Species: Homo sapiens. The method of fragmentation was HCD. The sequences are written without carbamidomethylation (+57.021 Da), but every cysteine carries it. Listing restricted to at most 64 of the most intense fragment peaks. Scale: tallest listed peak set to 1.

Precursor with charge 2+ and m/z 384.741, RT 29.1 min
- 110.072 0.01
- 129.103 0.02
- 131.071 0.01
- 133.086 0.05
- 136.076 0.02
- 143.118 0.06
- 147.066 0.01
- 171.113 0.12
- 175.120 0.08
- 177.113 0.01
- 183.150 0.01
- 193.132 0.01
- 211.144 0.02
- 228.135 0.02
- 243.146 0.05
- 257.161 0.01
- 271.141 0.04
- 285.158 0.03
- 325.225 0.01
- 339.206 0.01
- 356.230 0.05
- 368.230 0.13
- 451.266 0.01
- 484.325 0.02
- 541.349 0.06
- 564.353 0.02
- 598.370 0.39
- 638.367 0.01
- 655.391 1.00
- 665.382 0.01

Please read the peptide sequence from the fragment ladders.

Precursor at m/z 384.741 and 2+, hence neutral mass 767.467 Da.

y-ion series, C-terminus onward, starting at 19.018 (water plus a proton):
y1 175.120: +156.102 = R
y? 484.325: +309.205 = unidentified residues
y? 541.349: +57.024 = G
y? 598.370: +57.021 = G
y? 655.391: +57.021 = G
The whole peptide (MH+) lies 113.08 above the last y ion, matching L/I

For the b series, read from the N-terminus and start from a proton (1.007):
b2 171.113: +170.106 = possibly A + V, or G + L/I
b3 228.135: +57.022 = G
b4 285.158: +57.023 = G

These steps get as far as LGGG<309.205>R, leaving the gaps open. Mass does not tell L from I, so L stands for either.

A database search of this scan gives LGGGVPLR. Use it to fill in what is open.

VPL weighs 309.205, for the gap of 309.205.
Peptide mass: 767.465 Da (calculated).

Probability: 99%
Peak annotations: 175.120 -> y1; 484.325 -> y4; 541.349 -> y5; 598.370 -> y6; 655.391 -> y7; 171.113 -> b2; 228.135 -> b3; 285.158 -> b4; 368.230 -> y3-NH3; 638.367 -> y7-NH3; 143.118 -> a2; 257.161 -> a4; 183.150 -> PL-CO internal; 211.144 -> PL internal; 271.141 -> GGGV internal